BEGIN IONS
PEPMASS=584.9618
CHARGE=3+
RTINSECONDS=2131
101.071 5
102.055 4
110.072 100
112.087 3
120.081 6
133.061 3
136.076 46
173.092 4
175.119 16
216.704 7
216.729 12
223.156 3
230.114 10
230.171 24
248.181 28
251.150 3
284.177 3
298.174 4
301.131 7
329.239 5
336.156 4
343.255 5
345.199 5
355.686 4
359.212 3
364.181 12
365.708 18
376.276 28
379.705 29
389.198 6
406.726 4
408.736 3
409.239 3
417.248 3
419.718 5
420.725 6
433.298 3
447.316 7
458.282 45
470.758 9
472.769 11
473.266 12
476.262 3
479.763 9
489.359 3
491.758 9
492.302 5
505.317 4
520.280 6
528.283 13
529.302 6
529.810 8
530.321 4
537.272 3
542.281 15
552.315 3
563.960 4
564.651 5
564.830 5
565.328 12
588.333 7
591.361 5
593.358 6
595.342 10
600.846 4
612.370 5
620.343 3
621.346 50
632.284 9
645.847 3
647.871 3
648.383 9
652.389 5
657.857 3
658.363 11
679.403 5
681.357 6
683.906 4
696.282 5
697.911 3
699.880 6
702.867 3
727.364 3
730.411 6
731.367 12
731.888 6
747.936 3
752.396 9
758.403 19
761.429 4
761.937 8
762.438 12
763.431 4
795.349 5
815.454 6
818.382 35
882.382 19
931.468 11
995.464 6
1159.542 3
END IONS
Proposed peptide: [+229.1629]-LDYHISVQDM[+15.9949]MR
Estimated confidence: about even
Other possibilities: [+229.1629]-LDYHISVQDMM[+15.9949]R - less likely
From protein: ATP synthase peripheral stalk subunit b, mitochondrial (Atp5pb, P19511); Residues: 197-208
Ions assigned for the first candidate:
101.071 imm(Q)
110.072 imm(H)
112.087 imm(R-NH3)
136.076 imm(Y)
175.119 y1+
230.171 tag ion
343.255 b1+
379.705 b4++
389.198 y3-CH4SO+
458.282 b2+
470.758 b6-H2O++
479.763 b6++
529.302 b7++
621.346 b3+
632.284 y5-CH4SO+
696.282 y5+
730.411 a4+
758.403 b4+
795.349 y6+
818.382 y7-CH4SO+
882.382 y7+
931.468 y8-CH4SO+
995.464 y8+

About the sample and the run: Taxon: Rattus norvegicus. Conditions of this sample: material: adenohypophysis; multiplexed conditions: negative control and GnRH (gonadorelin) treated. Proteins were digested with trypsin. The fragmentation method was HCD, and the measurements were made on Q Exactive HF.